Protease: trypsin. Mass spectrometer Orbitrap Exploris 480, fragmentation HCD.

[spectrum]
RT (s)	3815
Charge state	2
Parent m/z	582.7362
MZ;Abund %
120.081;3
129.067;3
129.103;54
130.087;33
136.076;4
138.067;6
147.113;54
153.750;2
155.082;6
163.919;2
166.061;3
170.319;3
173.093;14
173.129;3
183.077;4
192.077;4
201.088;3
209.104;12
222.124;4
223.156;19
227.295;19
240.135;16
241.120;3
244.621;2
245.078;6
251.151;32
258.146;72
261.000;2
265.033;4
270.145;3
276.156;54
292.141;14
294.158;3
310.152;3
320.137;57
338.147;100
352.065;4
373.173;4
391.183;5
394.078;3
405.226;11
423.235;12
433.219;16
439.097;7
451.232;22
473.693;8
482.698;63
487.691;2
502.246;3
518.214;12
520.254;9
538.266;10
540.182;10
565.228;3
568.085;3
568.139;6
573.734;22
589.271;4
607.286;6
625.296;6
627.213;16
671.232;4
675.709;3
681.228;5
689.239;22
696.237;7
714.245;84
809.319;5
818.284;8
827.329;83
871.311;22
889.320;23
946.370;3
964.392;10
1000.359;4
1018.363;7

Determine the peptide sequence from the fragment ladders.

A neutral mass of 1163.458 Da follows from the precursor at m/z 582.7362 with charge 2+.

Series: y; read from: C-terminus; start: water plus a proton (19.018):
y1 147.113: +128.095 = K
y2 276.156: +129.043 = E
y3 391.183: +115.027 = D
y4 540.182: +148.999 = C(+45.99)
y5 627.213: +87.031 = S
y6 714.245: +87.032 = S
y7 827.329: +113.084 = L/I
y8 964.392: +137.063 = H
Difference between MH+ and the last y ion: 200.07 = a gap that could be A + E

Start at 1.007 (a proton) and follow the b series from the N-terminus:
b2 201.088: +200.081 = a gap that could be A + E
b3 338.147: +137.059 = H
b4 451.232: +113.085 = L/I
b5 538.266: +87.034 = S
b6 625.296: +87.030 = S
b8 889.320: +264.024 = a gap that could be C(+45.99) + D
b9 1018.363: +129.043 = E
How far from the last b ion to MH+ minus water? 128.09 = K

The steps fix [200.081]HLSSC(mmts)DEK, where a mass stands for residues that they leave open. Any L could be I.

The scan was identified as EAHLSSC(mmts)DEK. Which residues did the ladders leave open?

200.081 Da is EA, whose residues add up to 200.080.
Total: 1163.459 Da calculated, 1163.458 Da from the precursor.

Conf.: 99%
Matched peaks: 338.147 -> b3; 714.245 -> y6; 827.329 -> y7; 258.146 -> y2-H2O; 482.698 -> y8^2; 320.137 -> b3-H2O; 129.103 -> y1-H2O; 276.156 -> y2; 147.113 -> y1; 130.087 -> y1-NH3; 251.151 -> int(HL); 889.320 -> b8; 871.311 -> b8-H2O; 573.734 -> precursor-H2O^2; 451.232 -> b4; 223.156 -> int(HL-CO); 627.213 -> y5; 433.219 -> b4-H2O; 173.093 -> a2; 209.104 -> int(AH); 423.235 -> a4; 518.214 -> y9^2; 964.392 -> y8; 538.266 -> b5; 540.182 -> y4; 520.254 -> b5-H2O; 473.693 -> y8-H2O^2; 439.097 -> int(SSC(mmts)D); 1018.363 -> b9; 696.237 -> y6-H2O; 607.286 -> b6-H2O; 245.078 -> int(DE); 625.296 -> b6; 391.183 -> y3; 809.319 -> y7-H2O; 352.065 -> int(SC(mmts)D); 1000.359 -> b9-H2O; 265.033 -> int(C(mmts)D); 183.077 -> b2-H2O; 373.173 -> y3-H2O; 201.088 -> b2; 310.152 -> a3; 946.370 -> y8-H2O